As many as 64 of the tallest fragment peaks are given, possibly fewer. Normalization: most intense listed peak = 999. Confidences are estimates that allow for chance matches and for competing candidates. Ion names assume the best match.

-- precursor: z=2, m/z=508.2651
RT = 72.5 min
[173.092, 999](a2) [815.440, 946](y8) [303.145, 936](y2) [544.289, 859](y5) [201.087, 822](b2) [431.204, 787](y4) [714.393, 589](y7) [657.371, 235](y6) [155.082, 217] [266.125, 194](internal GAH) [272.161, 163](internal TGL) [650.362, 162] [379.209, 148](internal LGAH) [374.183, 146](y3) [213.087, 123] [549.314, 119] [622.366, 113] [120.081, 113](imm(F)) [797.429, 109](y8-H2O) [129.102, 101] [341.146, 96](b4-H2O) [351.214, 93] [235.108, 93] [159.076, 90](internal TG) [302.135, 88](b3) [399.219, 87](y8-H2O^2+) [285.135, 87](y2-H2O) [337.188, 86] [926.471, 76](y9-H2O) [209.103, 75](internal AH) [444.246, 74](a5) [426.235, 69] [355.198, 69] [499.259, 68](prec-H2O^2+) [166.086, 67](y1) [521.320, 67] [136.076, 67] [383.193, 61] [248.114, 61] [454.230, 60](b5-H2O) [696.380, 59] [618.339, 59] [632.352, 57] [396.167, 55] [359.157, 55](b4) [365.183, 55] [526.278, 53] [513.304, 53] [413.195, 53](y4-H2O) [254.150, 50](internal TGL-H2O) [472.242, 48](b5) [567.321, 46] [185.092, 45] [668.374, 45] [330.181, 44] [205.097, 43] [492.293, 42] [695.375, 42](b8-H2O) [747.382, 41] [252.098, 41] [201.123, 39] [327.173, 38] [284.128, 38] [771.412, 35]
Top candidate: AETGLLGAHF
Est. probability: 99%
Modified residues: none
Formula: C46H70N12O14
Explained intensity: 77%
Backbone bonds with an ion: 8 of 9
Species: Homo sapiens
Order not shown by the fragments: A1-E2

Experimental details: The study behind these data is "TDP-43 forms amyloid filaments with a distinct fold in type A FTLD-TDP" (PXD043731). Species of origin: Homo sapiens. enzyme=chymotrypsin. For these measurements the instrument was Orbitrap Eclipse and fragmentation was done by HCD.